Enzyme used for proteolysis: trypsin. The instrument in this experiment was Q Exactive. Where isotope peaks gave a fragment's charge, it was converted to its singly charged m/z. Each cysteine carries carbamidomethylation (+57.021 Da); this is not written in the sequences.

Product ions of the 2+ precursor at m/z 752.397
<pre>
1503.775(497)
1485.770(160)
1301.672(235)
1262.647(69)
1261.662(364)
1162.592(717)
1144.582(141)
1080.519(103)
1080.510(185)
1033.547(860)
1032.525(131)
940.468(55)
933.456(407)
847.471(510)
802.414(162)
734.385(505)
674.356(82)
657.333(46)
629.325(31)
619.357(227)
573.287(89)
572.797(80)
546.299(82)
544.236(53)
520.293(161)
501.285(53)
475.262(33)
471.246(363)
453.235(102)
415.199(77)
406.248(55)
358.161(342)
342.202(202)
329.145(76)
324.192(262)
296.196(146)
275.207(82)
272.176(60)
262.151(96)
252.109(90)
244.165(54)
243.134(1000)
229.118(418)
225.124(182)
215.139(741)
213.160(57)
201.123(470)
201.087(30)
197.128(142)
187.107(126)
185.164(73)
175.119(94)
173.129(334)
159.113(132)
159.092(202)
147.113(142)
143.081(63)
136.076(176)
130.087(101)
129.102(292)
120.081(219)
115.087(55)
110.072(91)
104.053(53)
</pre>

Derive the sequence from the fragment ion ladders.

The precursor ion (m/z 752.397, charge 2+) has a neutral mass of 1502.779 Da.

y series, C-terminal residue first, counted from water plus a proton (19.018):
y1 147.113: +128.095 = K
y2 275.207: +128.094 = K
y3 406.248: +131.041 = M
y4 520.293: +114.045 = N
y5 619.357: +99.064 = V
y6 734.385: +115.028 = D
y7 847.471: +113.086 = L/I
y8 1033.547: +186.076 = W
y9 1162.592: +129.045 = E
y10 1261.662: +99.070 = V
Subtract the last y ion from the whole peptide (MH+): 242.12 = possibly E + L/I, or K + N (order not shown)

b series read N-terminus first; origin at a proton (1.007):
b2 243.134: +242.127 = possibly E + L/I, or K + N (order not shown)
b3 342.202: +99.068 = V
b4 471.246: +129.044 = E

Putting the steps together: [242.127]VEWLDVNMKK. This is not a full sequence. Mass does not tell L from I, so L stands for either.

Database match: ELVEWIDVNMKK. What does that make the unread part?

Gap 242.127 -> EL (242.127)
The peptide's calculated mass is 1502.780 Da.

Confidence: very strong
Fragment assignments: 243.134: b2, 1033.547: y8, 215.139: a2, 1162.592: y9, 847.471: y7, 734.385: y6, 201.123: internal VE-CO, 229.118: internal VE, 1261.662: y10, 471.246: b4, 129.102: y1-H2O, 324.192: b3-H2O, 619.357: y5, 159.092: Imm-W, 342.202: b3, 225.124: b2-H2O, 520.293: y4, 147.113: y1, 1144.582: y9-H2O, 453.235: b4-H2O, 130.087: y1-NH3, 573.287: y9-NH3²⁺, 275.207: y2, 572.797: y9-H2O²⁺, 415.199: internal VEW, 329.145: internal DVN, 185.164: internal LV-CO, 213.160: internal LV, 406.248: y3, 544.236: internal EWID, 104.053: Imm-M